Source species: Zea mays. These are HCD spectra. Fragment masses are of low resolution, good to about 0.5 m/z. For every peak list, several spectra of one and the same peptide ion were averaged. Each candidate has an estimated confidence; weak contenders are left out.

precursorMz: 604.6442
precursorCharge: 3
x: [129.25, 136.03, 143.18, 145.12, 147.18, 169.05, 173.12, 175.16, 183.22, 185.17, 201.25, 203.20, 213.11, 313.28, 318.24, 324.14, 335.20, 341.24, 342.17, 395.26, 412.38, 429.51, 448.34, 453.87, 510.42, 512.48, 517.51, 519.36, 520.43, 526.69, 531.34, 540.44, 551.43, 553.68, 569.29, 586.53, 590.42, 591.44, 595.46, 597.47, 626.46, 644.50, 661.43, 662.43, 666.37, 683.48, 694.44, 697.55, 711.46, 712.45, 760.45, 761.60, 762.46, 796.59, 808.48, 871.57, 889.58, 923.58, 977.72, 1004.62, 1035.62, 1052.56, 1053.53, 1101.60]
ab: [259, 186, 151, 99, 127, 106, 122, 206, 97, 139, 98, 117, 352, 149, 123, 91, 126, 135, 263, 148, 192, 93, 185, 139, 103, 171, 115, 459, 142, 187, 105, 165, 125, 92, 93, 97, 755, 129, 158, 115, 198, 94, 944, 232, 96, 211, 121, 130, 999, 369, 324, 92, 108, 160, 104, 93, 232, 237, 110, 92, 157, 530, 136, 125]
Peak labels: 175.16 [y1], 335.20 [y2], 448.34 [y3], 519.36 [y4], 590.42 [y5], 661.43 [y6], 760.45 [y7], 889.58 [y8], 1004.62 [y9], 1101.60 [y10], 551.43 [y10++], 341.24 [b3], 412.38 [b4], 540.44 [b5], 597.47 [b6], 711.46 [b7], 808.48 [b8], 923.58 [b9], 1052.56 [b10], 318.24 [y2-NH3], 871.57 [y8-H2O], 694.44 [b7-NH3], 129.25 [a1], 313.28 [a3], 520.43 [y4 13C], 591.44 [y5 13C], 662.43 [y6 13C], 712.45 [b7 13C], 761.60 [y7 13C], 1053.53 [b10 13C]
Potential peptides:
1) RAIAQGNPDEVAAALC(cam)R (99%)
Mods: carbamidomethylation on C16
Theoretical neutral mass: 1810.9108 Da
Bonds covered: 14 of 16
Residues the ladder does not order: R1-I3